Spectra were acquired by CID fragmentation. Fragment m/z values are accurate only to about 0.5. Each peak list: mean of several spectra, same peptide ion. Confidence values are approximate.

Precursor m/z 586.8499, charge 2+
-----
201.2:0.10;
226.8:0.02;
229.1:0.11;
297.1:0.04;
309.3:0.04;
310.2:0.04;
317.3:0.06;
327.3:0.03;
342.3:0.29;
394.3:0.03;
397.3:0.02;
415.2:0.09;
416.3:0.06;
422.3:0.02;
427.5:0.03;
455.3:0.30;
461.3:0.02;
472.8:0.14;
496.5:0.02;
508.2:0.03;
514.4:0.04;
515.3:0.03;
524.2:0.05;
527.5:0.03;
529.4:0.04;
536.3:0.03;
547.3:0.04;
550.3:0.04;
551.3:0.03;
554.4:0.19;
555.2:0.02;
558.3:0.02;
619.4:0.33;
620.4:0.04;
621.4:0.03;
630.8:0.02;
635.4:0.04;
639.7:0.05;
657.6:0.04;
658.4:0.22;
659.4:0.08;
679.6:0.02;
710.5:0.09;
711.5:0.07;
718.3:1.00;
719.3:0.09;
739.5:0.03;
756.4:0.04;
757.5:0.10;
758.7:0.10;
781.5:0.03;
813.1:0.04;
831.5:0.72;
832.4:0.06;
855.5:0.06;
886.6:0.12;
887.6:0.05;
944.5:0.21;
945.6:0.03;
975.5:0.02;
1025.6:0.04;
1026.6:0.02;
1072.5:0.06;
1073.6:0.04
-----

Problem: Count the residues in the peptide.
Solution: The peptide is 10 residues long.

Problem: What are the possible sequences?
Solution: DLLIVPFIDK
Certainty: 99%

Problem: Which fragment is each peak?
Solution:
718.3 y6
831.5 y7
619.4 y5
455.3 b4
342.3 b3
944.5 y8
554.4 b5
472.8 y8²⁺
229.1 b2
201.2 a2
719.3 y6 isotope
832.4 y7 isotope
529.4 y9²⁺
620.4 y5 isotope
945.6 y8 isotope
536.3 b5-H2O
1026.6 b9

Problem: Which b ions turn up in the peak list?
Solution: b2, b3, b4, b5 and b9.

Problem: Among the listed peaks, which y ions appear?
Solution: y5, y6, y7, y8 and y9.